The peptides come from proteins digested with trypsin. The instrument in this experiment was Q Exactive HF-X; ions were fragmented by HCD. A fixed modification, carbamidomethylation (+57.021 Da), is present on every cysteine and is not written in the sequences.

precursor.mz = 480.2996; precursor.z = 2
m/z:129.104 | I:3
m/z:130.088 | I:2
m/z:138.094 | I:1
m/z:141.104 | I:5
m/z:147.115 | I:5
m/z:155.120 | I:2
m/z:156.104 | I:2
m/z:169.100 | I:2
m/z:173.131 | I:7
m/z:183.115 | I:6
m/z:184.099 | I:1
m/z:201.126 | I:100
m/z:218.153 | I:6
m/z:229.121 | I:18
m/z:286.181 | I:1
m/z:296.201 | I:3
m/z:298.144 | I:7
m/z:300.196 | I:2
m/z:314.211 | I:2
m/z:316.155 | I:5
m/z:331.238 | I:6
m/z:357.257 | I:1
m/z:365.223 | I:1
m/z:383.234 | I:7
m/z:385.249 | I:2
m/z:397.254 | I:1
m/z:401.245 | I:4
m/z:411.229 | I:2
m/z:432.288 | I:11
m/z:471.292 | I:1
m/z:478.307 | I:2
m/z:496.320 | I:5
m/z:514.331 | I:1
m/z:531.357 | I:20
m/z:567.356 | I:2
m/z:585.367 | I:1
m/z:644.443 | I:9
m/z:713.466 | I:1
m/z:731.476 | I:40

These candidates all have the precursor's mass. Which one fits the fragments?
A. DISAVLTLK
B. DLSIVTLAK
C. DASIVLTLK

B
Looking at matched b and y ions, we get 5 for A, 9 for B and 1 for C.

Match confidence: very high, 99%
Peak identities: 129.104 [y1-H2O+], 130.088 [y1-NH3+], 147.115 [y1+], 201.126 [a2+], 218.153 [y2+], 229.121 [b2+], 286.181 [TLA internal], 298.144 [b3-H2O+], 300.196 [SIV internal], 314.211 [y3-NH3+], 316.155 [b3+], 331.238 [y3+], 385.249 [VTLA internal], 401.245 [SIVT internal], 411.229 [b4-H2O+], 432.288 [y4+], 471.292 [p-H2O++], 514.331 [y5-NH3+], 531.357 [y5+], 644.443 [y6+], 713.466 [y7-H2O+], 731.476 [y7+]